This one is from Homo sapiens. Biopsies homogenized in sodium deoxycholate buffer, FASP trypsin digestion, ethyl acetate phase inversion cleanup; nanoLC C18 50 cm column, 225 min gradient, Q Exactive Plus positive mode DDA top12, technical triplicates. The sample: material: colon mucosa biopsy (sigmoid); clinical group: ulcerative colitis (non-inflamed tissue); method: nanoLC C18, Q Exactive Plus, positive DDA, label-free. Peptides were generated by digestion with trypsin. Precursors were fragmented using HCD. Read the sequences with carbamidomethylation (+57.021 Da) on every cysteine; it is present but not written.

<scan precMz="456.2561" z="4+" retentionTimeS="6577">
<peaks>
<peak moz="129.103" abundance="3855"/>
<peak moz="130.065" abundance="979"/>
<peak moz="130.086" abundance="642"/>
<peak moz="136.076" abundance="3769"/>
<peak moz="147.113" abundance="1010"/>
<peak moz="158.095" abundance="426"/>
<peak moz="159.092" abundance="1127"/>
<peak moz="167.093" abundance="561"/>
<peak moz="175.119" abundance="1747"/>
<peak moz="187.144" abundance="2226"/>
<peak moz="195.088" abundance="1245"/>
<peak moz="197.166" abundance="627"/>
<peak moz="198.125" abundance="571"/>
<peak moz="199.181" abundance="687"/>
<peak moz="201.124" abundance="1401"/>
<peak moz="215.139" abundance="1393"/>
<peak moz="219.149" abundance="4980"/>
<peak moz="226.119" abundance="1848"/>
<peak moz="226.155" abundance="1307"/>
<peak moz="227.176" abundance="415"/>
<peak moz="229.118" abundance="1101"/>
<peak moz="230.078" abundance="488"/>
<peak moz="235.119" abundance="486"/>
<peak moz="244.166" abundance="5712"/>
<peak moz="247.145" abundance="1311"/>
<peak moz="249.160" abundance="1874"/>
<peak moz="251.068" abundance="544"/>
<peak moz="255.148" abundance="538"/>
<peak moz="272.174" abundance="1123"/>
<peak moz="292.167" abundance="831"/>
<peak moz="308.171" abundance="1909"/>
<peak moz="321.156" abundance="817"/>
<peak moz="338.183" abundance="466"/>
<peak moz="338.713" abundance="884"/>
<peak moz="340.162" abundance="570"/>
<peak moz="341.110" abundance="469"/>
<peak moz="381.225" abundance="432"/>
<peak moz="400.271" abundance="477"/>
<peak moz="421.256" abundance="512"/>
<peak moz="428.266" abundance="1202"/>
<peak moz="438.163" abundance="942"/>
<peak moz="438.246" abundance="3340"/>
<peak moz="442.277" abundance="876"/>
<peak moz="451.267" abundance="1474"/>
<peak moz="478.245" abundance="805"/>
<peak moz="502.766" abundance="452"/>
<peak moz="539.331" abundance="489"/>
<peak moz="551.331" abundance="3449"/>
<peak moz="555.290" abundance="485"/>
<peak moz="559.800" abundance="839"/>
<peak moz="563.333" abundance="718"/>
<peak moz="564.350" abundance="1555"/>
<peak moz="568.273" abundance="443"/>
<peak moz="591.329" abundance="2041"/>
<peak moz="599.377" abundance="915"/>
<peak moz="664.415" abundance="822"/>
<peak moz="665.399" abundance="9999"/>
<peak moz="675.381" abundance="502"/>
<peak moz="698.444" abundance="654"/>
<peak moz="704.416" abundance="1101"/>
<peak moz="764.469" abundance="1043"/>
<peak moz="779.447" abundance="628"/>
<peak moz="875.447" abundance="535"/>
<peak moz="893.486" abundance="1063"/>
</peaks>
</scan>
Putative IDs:
1. LYKWLPQNDLLGHPK [0.70]
2. LYKWIPQNDLLGHPK [0.30]
Explained peaks, taking the likeliest candidate:
  129.103 y1-H2O
  130.086 y1-NH3
  136.076 imm(Y)
  147.113 y1
  159.092 imm(W)
  226.155 y2-H2O
  244.166 y2
  249.160 a2
  308.171 LGH internal
  340.162 PQN internal
  381.225 y3
  421.256 LLGH internal
  428.266 KWL internal
  438.246 y4
  478.245 YKW internal
  502.766 y9-NH3^2
  551.331 y5
  559.800 y10^2
  563.333 a4
  568.273 PQNDL internal
  591.329 b4
  664.415 y6
  704.416 b5
  779.447 y7
  893.486 y8